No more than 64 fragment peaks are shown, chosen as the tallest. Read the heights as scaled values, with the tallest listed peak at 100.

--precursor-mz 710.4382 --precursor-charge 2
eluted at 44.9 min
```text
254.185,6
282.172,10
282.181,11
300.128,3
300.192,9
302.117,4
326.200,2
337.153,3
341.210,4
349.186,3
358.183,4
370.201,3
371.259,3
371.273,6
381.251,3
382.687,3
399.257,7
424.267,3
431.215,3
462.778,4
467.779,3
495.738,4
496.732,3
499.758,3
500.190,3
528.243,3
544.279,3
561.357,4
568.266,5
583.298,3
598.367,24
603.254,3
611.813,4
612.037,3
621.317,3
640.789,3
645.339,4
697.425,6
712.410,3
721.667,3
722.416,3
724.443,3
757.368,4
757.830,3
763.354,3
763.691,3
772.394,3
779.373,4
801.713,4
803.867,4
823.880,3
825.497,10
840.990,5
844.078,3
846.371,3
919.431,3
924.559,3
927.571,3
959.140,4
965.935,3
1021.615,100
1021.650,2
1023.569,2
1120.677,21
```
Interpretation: LSVVPVQVPALAAR (confidence 0.90)
Mods: none; Calculated mass: 1418.8609 Da; Intensity explained: 52%; Cleavages seen: 6 of 13; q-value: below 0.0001; Source protein: NtrX, nitrogen regulation protein NtrX (ntrX, Q57D23); Organism: Brucella abortus; Neutral mass: 1418.862 Da
Peak assignments:
```text
254.185,6 [?]
282.172,10 [?]
282.181,11 [b(3)-H2O]
300.128,3 [?]
300.192,9 [b(3)]
302.117,4 [?]
326.200,2 [?]
337.153,3 [?]
341.210,4 [?]
349.186,3 [?]
358.183,4 [?]
370.201,3 [?]
371.259,3 [?]
371.273,6 [?]
381.251,3 [b(4)-H2O]
382.687,3 [?]
399.257,7 [b(4)]
424.267,3 [?]
431.215,3 [?]
462.778,4 [y(9)^2+]
467.779,3 [?]
495.738,4 [?]
496.732,3 [?]
499.758,3 [?]
500.190,3 [?]
528.243,3 [?]
544.279,3 [?]
561.357,4 [?]
568.266,5 [?]
583.298,3 [?]
598.367,24 [y(6)]
603.254,3 [?]
611.813,4 [?]
612.037,3 [?]
621.317,3 [?]
640.789,3 [?]
645.339,4 [?]
697.425,6 [y(7)]
712.410,3 [?]
721.667,3 [?]
722.416,3 [?]
724.443,3 [?]
757.368,4 [?]
757.830,3 [?]
763.354,3 [?]
763.691,3 [?]
772.394,3 [?]
779.373,4 [?]
801.713,4 [?]
803.867,4 [?]
823.880,3 [?]
825.497,10 [y(8)]
840.990,5 [?]
844.078,3 [?]
846.371,3 [?]
919.431,3 [?]
924.559,3 [y(9)]
927.571,3 [?]
959.140,4 [?]
965.935,3 [?]
1021.615,100 [y(10)]
1021.650,2 [?]
1023.569,2 [?]
1120.677,21 [y(11)]
```

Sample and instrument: Derived from Brucella abortus. Sample conditions: material: cell lysate; extract: Strep-tag affinity pull-down of MpcA (MagStrep XT beads). Proteins were proteolysed with trypsin. For these measurements the instrument was timsTOF Pro.